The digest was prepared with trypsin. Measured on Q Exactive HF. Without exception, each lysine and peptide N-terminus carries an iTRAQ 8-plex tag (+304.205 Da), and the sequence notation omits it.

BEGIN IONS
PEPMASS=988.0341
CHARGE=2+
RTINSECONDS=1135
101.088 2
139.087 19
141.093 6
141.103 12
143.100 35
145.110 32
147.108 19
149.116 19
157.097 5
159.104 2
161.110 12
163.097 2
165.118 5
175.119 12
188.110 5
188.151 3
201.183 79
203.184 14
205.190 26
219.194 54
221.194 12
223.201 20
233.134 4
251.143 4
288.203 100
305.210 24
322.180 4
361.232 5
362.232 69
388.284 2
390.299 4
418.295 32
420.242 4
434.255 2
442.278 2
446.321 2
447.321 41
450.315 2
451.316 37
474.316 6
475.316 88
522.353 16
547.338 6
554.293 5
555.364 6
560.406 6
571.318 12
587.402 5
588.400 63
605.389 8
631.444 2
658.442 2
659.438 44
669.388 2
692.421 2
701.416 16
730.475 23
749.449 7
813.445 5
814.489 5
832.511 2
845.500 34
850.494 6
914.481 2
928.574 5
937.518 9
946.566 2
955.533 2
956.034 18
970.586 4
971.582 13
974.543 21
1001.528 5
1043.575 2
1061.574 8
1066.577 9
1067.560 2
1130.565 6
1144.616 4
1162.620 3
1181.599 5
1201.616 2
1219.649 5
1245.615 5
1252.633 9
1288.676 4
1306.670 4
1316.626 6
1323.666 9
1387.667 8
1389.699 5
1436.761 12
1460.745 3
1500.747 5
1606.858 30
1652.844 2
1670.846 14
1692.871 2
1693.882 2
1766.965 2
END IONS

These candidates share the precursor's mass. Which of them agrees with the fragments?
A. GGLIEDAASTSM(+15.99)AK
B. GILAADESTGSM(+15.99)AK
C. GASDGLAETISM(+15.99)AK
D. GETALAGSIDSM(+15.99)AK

B, namely GILAADESTGSM(+15.99)AK.

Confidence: 0.99
Peak annotations: 305.210 = tag ion, 362.232 = b1, 447.321 = a2, 451.316 = y1, 475.316 = b2, 522.353 = y2, 560.406 = a3, 588.400 = b3, 605.389 = y3-CH4SO, 631.444 = a4, 659.438 = b4, 669.388 = y3, 692.421 = y4-CH4SO, 730.475 = b5, 749.449 = y5-CH4SO, 813.445 = y5, 845.500 = b6, 850.494 = y6-CH4SO, 914.481 = y6, 937.518 = y7-CH4SO, 956.034 = precursor-CH4SO 2+, 974.543 = b7, 1001.528 = y7, 1043.575 = b8-H2O, 1061.574 = b8, 1130.565 = y8, 1144.616 = b9-H2O, 1162.620 = b9, 1181.599 = y9-CH4SO, 1219.649 = b10, 1252.633 = y10-CH4SO, 1288.676 = b11-H2O, 1306.670 = b11, 1316.626 = y10, 1323.666 = y11-CH4SO, 1387.667 = y11, 1460.745 = b13-CH4SO, 1500.747 = y12